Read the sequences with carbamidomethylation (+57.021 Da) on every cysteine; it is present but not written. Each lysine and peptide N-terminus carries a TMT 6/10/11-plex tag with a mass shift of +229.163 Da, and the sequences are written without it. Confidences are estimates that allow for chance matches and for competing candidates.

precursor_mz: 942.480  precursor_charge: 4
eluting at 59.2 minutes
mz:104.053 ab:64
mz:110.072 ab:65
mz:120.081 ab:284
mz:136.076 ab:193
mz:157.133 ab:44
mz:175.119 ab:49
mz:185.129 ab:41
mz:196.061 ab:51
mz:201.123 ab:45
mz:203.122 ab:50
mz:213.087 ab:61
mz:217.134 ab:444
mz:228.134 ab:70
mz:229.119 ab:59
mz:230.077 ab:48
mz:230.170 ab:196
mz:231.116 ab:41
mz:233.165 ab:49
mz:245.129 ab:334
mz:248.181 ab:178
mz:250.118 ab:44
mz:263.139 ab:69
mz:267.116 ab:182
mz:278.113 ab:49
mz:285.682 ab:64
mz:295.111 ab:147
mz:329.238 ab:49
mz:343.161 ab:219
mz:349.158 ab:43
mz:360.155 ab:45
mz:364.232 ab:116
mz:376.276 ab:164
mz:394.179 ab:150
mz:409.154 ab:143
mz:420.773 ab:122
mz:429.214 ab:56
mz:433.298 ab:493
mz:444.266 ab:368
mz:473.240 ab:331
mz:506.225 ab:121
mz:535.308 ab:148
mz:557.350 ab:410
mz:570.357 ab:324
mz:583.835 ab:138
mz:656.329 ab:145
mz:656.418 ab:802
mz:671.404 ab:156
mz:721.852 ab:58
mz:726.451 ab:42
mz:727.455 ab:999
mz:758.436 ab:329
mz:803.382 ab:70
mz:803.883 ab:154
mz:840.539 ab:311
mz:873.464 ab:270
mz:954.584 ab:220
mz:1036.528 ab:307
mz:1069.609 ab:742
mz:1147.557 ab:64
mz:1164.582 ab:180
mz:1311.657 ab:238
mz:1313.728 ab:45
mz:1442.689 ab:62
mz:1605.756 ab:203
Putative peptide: VDIVAINDPFIDLNYMVYMFQYDSTHGK [0.99]
PTMs: only the fixed ones; Chemical formula: C168[13C]8H262N36[15N]2O49S2; Cleavages seen: 20 of 27; Protein: Glyceraldehyde-3-phosphate dehydrogenase (GAPDH, P04406); Taxon: Homo sapiens; Neutral mass: 3765.891 Da; Stretches of unproven order: P9-F10, I11-V17
Peak assignments:
727.455 b5
656.418 b4
1069.609 b8
433.298 y2
217.134 internal PF-CO
557.350 b3
444.266 b2
245.129 internal PF
473.240 internal DPFI
758.436 y5
570.357 y3
840.539 b6
1036.528 y7
120.081 immonium F
873.464 y6
1311.657 y9
954.584 b7
343.161 internal IND
1605.756 y11
230.170 cleaved tag
136.076 immonium Y
267.116 internal YM-CO
1164.582 y8
376.276 y1
671.404 y4
394.179 internal YMV
295.111 internal YM
656.329 y9++
409.154 internal NYM
506.225 internal DLNY
228.134 internal IN
803.382 y11++
263.139 internal VY
110.072 immonium H
285.682 y3++
1147.557 y8-NH3
104.053 immonium M
1442.689 y10
213.087 internal DP
229.119 internal DI
721.852 y10++
203.122 internal MV-CO
278.113 internal NY
329.238 b1
230.077 internal ND
201.123 internal DI-CO
1313.728 b10
360.155 internal DPF
250.118 internal NY-CO
157.133 internal AI-CO
231.116 internal MV
185.129 internal AI

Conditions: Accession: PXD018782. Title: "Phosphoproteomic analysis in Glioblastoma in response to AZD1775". Organism of origin: Homo sapiens. Protein digestion was performed with trypsin. These are HCD spectra.